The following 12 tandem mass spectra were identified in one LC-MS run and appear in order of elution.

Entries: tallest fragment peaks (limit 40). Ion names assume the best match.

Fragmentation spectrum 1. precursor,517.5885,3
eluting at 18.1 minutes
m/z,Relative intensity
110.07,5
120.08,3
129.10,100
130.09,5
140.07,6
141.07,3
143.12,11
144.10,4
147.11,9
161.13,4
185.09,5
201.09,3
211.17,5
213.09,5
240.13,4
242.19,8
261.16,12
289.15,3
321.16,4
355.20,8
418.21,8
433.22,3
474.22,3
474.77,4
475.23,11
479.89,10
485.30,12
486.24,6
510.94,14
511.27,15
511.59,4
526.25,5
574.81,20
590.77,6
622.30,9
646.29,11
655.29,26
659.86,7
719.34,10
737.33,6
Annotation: 147.11 is y1 +K, 321.16 is y2 +C[+71.0371], 418.21 is y3 +P, 475.23 is y4 +G, 622.30 is y5 +F, 737.33 is y6 +D, 433.22 is y7++ +K, 526.25 is y9++ +GE, 590.77 is y10++ +E, 655.29 is y11++ +E, 719.34 is y12++ +K, 479.89 is y12+++, 242.19 is b2 +LK, 129.10 is y1-H2O, 130.09 is y1-NH3, 646.29 is y11-H2O++, 511.59 is p-H2O+++, 120.08 is F immonium
Likeliest peptide: LKEEGEKDFGPC[+71.0371]K
Confidence in the match: fairly confident
Source protein: Aerobic glycerol-3-phosphate dehydrogenase (glpD, P18158)

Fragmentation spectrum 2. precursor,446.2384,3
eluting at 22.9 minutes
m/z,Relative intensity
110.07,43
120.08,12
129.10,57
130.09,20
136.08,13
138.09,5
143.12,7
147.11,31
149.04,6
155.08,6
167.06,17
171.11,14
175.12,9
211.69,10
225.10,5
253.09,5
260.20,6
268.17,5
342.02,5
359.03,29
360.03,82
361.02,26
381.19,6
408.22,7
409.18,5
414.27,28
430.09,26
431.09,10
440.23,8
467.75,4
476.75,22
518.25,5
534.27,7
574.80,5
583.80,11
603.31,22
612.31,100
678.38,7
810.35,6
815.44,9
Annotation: 147.11 is y1 +K, 260.20 is y2 +L, 414.27 is y4 +PG, 678.38 is y6 +TY, 815.44 is y7 +H, 408.22 is y7++, 476.75 is y8++ +H, 534.27 is y9++ +D, 583.80 is y10++ +V, 612.31 is y11++ +G, 171.11 is b2 +IG, 129.10 is y1-H2O, 130.09 is y1-NH3, 467.75 is y8-H2O++, 574.80 is y10-H2O++, 603.31 is y11-H2O++, 143.12 is a2, 440.23 is p-H2O+++, 155.08 is internal PG, 225.10 is internal DH-CO, 253.09 is internal DH, 268.17 is internal PGL, 409.18 is internal GVDH, 110.07 is H immonium, 136.08 is Y immonium
Likeliest peptide: IGVDHHTYPGLK
Confidence in the match: confident
Source protein: Uncharacterized HTH-type transcriptional regulator YdeF (ydeF, P96663)

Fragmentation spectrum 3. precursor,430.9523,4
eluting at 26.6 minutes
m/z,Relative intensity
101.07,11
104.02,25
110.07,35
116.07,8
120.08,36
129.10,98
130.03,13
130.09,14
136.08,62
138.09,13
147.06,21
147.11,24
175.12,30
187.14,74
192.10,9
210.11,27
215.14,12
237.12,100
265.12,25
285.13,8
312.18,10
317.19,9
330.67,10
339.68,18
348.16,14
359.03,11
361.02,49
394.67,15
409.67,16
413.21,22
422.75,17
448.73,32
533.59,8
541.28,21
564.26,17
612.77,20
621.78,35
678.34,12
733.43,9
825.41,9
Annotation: 175.12 is y1 +R, 312.18 is y2 +H, 541.28 is y4 +TQ, 678.34 is y5 +H, 339.68 is y5++, 825.41 is y6 +F, 413.21 is y6++, 448.73 is y7++ +A, 564.26 is y9++ +GC[+71.0371], 621.78 is y10++ +D, 265.12 is b2 +TY, 330.67 is y5-H2O++, 612.77 is y10-H2O++, 348.16 is b3-H2O, 237.12 is a2, 187.14 is internal TI-CO, 215.14 is internal TI, 285.13 is internal FH, 101.07 is Q immonium, 110.07 is H immonium, 120.08 is F immonium, 136.08 is Y immonium
Likeliest peptide: TYTIDGC[+71.0371]AFHTQHR
Confidence in the match: fairly confident
Source protein: Uncharacterized protein YqjL (yqjL, P54549)

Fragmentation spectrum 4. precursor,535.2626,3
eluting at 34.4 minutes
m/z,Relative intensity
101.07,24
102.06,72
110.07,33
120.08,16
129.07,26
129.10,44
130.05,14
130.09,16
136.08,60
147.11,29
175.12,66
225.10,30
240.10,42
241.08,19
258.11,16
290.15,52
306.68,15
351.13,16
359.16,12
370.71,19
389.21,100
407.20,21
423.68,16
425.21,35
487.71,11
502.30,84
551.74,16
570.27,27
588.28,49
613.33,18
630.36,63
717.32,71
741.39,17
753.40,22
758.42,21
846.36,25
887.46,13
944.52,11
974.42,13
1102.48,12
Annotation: 175.12 is y1 +R, 290.15 is y2 +D, 389.21 is y3 +V, 502.30 is y4 +L, 630.36 is y5 +Q, 758.42 is y6 +Q, 887.46 is y7 +E, 225.10 is b2 +HS, 425.21 is b4 +LS, 588.28 is b5 +Y, 717.32 is b6 +E, 359.16 is b6++, 846.36 is b7 +E, 423.68 is b7++, 974.42 is b8 +Q, 487.71 is b8++, 1102.48 is b9 +Q, 551.74 is b9++, 613.33 is y5-NH3, 306.68 is y5-H2O++, 741.39 is y6-NH3, 370.71 is y6-H2O++, 407.20 is b4-H2O, 570.27 is b5-H2O, 240.10 is internal EQ-H2O, 258.11 is internal EQ, 101.07 is Q immonium, 102.06 is E immonium, 110.07 is H immonium, 136.08 is Y immonium
Likeliest peptide: HSLSYEEQQLVDR
Confidence in the match: confident
Source protein: Protease HtpX homolog (htpX, O31657)

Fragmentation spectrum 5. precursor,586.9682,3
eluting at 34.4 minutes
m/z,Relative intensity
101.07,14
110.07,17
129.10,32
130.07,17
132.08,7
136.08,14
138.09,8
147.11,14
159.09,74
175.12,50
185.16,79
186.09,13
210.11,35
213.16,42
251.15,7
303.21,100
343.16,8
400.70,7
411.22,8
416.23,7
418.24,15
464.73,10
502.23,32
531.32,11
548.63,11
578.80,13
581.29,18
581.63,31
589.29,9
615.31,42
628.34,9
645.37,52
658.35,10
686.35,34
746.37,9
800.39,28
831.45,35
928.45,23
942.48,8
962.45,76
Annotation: 175.12 is y1 +R, 303.21 is y2 +K, 418.24 is y3 +D, 531.32 is y4 +L, 645.37 is y5 +N, 831.45 is y6 +W, 416.23 is y6++, 548.63 is y13+++, 502.23 is b4, 615.31 is b5 +I, 686.35 is b6 +A, 800.39 is b7 +N, 400.70 is b7++, 928.45 is b8 +Q, 464.73 is b8++, 628.34 is y5-NH3, 942.48 is y7-NH3, 658.35 is a6, 581.29 is p-NH3+++, 186.09 is internal AN, 343.16 is internal NLD, 101.07 is Q immonium, 159.09 is W immonium, 581.63 is p-NH3+++ isotope
Likeliest peptide: DRTEIANQWNLDKR
Confidence in the match: confident
Source protein: Glycerol kinase GlpK (glpK, A0AC62A2W7)

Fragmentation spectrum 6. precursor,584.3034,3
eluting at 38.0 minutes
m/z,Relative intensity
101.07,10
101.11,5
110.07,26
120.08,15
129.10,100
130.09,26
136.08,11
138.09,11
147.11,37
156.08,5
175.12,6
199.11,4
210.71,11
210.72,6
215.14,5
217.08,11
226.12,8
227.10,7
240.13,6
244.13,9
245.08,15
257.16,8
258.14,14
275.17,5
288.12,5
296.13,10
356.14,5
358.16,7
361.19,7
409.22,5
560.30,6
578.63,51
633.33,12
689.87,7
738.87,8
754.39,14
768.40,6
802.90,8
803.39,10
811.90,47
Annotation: 147.11 is y1 +K, 275.17 is y2 +Q, 138.09 is y2++, 689.87 is y12++, 754.39 is y13++ +E, 811.90 is y14++ +D, 244.13 is b2 +KD, 633.33 is b5 +ELF, 738.87 is b13++, 802.90 is b14++ +Q, 129.10 is y1-H2O, 130.09 is y1-NH3, 257.16 is y2-H2O, 258.14 is y2-NH3, 803.39 is y14-NH3++, 226.12 is b2-H2O, 227.10 is b2-NH3, 356.14 is b3-NH3, 101.11 is a1, 578.63 is p-NH3+++, 217.08 is internal DE-CO, 245.08 is internal DE, 358.16 is internal DEL, 101.07 is Q immonium, 120.08 is F immonium
Likeliest peptide: KDELFASLRDETAQK
Confidence in the match: fairly confident
Source protein: Uncharacterized membrane protein YvbJ (yvbJ, O32247)

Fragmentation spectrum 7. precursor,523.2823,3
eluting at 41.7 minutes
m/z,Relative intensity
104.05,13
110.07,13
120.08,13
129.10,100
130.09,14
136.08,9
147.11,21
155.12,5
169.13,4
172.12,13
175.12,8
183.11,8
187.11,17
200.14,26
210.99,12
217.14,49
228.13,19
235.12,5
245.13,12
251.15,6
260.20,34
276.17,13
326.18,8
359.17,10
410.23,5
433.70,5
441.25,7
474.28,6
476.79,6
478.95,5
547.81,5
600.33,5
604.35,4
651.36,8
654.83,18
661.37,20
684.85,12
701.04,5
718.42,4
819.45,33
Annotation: 147.11 is y1 +K, 260.20 is y2 +I, 476.79 is y8++, 684.85 is y12++, 200.14 is b2 +AK, 433.70 is b8++, 654.83 is b12++, 129.10 is y1-H2O, 130.09 is y1-NH3, 183.11 is b2-NH3, 110.07 is H immonium
Likeliest peptide: AKDGEDLHLTIDIK
Confidence in the match: fairly confident
Source protein: Penicillin-binding protein 3 (pbpC, P42971)

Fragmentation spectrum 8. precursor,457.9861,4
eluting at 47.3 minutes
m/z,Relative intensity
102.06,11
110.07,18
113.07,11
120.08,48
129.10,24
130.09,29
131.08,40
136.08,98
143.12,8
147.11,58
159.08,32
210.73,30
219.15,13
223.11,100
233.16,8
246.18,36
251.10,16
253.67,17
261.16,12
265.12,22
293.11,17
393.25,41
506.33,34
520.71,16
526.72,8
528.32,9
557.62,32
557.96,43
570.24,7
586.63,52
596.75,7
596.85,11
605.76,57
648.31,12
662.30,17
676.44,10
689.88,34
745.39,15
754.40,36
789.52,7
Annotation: 147.11 is y1 +K, 246.18 is y2 +V, 393.25 is y3 +F, 506.33 is y4 +L, 253.67 is y4++, 676.44 is y6 +GI, 789.52 is y7 +L, 528.32 is y9++ +HE, 596.85 is y10++ +H, 689.88 is y12++ +GE, 754.40 is y13++ +E, 557.62 is y14+++ +Y, 586.63 is y15+++ +S, 159.08 is b2 +AS, 520.71 is b9++, 605.76 is b11++ +LG, 662.30 is b12++ +I, 129.10 is y1-H2O, 130.09 is y1-NH3, 745.39 is y13-H2O++, 596.75 is b11-H2O++, 131.08 is a2, 223.11 is internal SY-CO, 233.16 is internal LF-CO, 251.10 is internal SY, 261.16 is internal LF, 265.12 is internal YE-CO, 293.11 is internal YE, 102.06 is E immonium, 110.07 is H immonium, 120.08 is F immonium, 136.08 is Y immonium, 557.96 is y14+++ isotope
Likeliest peptide: ASYEGEHHELGILFVK
Confidence in the match: confident
Source protein: Cell division topological determinant MinJ (minJ, O34375)

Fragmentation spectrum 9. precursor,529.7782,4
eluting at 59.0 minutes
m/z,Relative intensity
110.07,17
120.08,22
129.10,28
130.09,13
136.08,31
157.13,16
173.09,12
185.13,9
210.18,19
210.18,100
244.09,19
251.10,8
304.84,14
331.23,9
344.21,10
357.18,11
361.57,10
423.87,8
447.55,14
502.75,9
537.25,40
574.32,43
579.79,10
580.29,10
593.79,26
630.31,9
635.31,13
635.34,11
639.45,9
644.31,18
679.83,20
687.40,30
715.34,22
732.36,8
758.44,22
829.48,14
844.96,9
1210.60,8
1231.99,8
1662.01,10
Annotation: 331.23 is y3 +LAK, 574.32 is y5 +NE, 687.40 is y6 +I, 344.21 is y6++, 758.44 is y7 +A, 829.48 is y8 +A, 715.34 is b6, 537.25 is b9++ +KDD, 593.79 is b10++ +I, 644.31 is b11++ +T, 679.83 is b12++ +A, 129.10 is y1-H2O, 130.09 is y1-NH3, 635.31 is b11-H2O++, 357.18 is internal INE
Likeliest peptide: RIDNSEKDDITAAINELAK
Confidence in the match: fairly confident
Source protein: Spore germination protein GerM (gerM, P39072)

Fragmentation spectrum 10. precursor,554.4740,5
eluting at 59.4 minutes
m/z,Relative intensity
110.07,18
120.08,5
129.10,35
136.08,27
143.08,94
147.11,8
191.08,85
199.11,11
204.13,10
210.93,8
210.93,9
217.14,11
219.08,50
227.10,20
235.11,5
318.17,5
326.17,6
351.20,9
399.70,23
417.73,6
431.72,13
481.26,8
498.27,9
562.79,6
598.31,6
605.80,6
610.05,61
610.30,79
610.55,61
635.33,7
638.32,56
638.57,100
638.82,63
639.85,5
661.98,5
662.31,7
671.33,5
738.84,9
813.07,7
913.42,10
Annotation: 147.11 is y1 +K, 204.13 is y2 +G, 351.20 is y3 +F, 498.27 is y4 +F, 635.33 is y5 +H, 318.17 is y5++, 399.70 is y6++ +Y, 913.42 is y7 +D, 738.84 is y12++, 661.98 is y17+++, 813.07 is y21+++, 219.08 is b2 +SM, 129.10 is y1-H2O, 638.32 is b12-NH3++, 191.08 is a2, 326.17 is internal PEV, 110.07 is H immonium, 120.08 is F immonium, 136.08 is Y immonium, 638.82 is b12-NH3++ isotope, 662.31 is y17+++ isotope
Likeliest peptide: SMLPEVKPSSHVYAETVDYHFFGK
Confidence in the match: fairly confident
Source protein: Glycerol kinase (glpK, P18157)

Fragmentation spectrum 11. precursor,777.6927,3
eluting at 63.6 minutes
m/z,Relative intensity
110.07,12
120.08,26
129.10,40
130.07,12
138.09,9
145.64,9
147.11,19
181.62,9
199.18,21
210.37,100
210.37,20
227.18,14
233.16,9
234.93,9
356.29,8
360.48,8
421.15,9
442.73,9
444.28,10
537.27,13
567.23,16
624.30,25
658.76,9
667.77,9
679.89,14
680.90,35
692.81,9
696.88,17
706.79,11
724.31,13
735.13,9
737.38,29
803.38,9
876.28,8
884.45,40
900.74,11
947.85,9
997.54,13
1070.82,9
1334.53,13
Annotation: 147.11 is y1 +K, 537.27 is y4 +DQF, 624.30 is y5 +S, 737.38 is y6 +I, 884.45 is y7 +F, 442.73 is y7++, 997.54 is y8 +I, 567.23 is b9++, 1334.53 is b11 +SN, 667.77 is b11++, 724.31 is b12++ +I, 129.10 is y1-H2O, 658.76 is b11-H2O++, 120.08 is F immonium
Likeliest peptide: KPSQDWM(ox)EDSNIFISDQFK
Confidence in the match: fairly confident
Source protein: ABC transporter permease YtrF (ytrF, O35005)

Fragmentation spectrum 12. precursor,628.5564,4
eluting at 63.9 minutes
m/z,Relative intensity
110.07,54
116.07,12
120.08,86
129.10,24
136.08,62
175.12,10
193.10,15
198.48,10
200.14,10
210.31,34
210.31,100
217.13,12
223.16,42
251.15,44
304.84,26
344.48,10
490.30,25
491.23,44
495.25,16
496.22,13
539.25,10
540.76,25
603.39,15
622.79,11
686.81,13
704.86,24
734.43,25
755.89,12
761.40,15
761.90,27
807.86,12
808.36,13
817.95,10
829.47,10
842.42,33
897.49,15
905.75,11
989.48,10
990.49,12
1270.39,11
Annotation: 490.30 is y4, 603.39 is y5 +L, 734.43 is y6 +M, 897.49 is y7 +Y, 251.15 is b2 +HL, 491.23 is b8++, 540.76 is b9++ +V, 686.81 is b11++ +YE, 496.22 is b12+++ +N, 807.86 is b13++ +Q, 129.10 is y1-H2O, 223.16 is a2, 110.07 is H immonium, 120.08 is F immonium, 136.08 is Y immonium, 808.36 is b13++ isotope
Likeliest peptide: HLETEHYAVYENQYMLPFVK
Confidence in the match: fairly confident
Source protein: Uncharacterized protein YfhO (yfhO, O31582)

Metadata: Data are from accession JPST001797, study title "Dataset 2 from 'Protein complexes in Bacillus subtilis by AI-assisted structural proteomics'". The analysed material came from Bacillus subtilis subsp. subtilis str. 168. Whole-cell crosslinking mass spectrometry maps protein-protein interactions in Bacillus subtilis. Cells were crosslinked in suspension with the cleavable crosslinker DSSO, lysed, and this dataset covers the cell debris (insoluble) proteome, digested, enriched and fractionated by strong cation exchange and peptide size exclusion chromatography. Interactions were used to validate AlphaFold-Multimer structural models. Sample conditions: strain: 168; material: cell debris (insoluble fraction); treatment: in-cell crosslinking with DSSO; fraction: SCX 14. Enzymatic digestion was performed using trypsin. Run on Q Exactive HF.